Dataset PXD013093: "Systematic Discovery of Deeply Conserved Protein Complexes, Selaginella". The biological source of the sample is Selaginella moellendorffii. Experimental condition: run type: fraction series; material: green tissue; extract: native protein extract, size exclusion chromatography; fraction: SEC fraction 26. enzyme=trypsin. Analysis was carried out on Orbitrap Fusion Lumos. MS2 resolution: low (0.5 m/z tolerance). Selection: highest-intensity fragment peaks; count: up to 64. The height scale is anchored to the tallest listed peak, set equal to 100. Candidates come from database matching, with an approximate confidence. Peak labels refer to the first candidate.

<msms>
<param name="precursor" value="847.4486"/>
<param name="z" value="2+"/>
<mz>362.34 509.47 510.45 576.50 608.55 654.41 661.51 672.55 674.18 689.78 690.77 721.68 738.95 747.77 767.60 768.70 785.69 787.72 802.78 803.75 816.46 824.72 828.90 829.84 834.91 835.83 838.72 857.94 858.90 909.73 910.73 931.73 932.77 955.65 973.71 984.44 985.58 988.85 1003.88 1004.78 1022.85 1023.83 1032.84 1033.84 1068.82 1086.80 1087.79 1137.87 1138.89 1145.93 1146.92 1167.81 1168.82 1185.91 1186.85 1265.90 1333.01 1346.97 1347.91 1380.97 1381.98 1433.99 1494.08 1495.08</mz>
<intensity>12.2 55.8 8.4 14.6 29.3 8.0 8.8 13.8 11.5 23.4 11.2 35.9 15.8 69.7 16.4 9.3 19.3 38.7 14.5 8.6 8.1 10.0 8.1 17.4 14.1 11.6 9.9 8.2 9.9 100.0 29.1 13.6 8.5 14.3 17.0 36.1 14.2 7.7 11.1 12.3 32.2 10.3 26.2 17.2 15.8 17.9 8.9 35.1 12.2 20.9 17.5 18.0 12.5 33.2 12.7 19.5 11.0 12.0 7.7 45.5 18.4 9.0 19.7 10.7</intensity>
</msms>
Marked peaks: 909.73: y9 | 747.77: y14^2 | 509.47: y5 | 1380.97: y13 | 721.68: y7 | 1137.87: y11 | 1185.91: b11 | 1022.85: y10 | 608.55: y6 | 910.73: y9 isotope | 1494.08: y14 | 1265.90: y12 | 785.69: b7 | 1381.98: y13 isotope | 1167.81: b11-H2O | 1086.80: b10 | 973.71: b9 | 767.60: b7-H2O | 1068.82: b10-H2O | 955.65: b9-H2O | 672.55: b6 | 1186.85: b11 isotope | 1004.78: y10-H2O | 1138.89: y11 isotope | 362.34: y4 | 1333.01: b12 | 1495.08: y14 isotope | 1023.83: y10 isotope | 824.72: b8-H2O | 838.72: precursor-H2O^2 | 1433.99: b13 | 1087.79: b10 isotope | 510.45: y5 isotope
Putative peptide: TVIDQDLGMLVFTGGK
Est. probability: 99%
Calculated mass: 1692.8757 Da; Bond coverage: 11 of 15; Species: Selaginella moellendorffii; Stretches of unproven order: T1-V2, G8-M9, G14-K16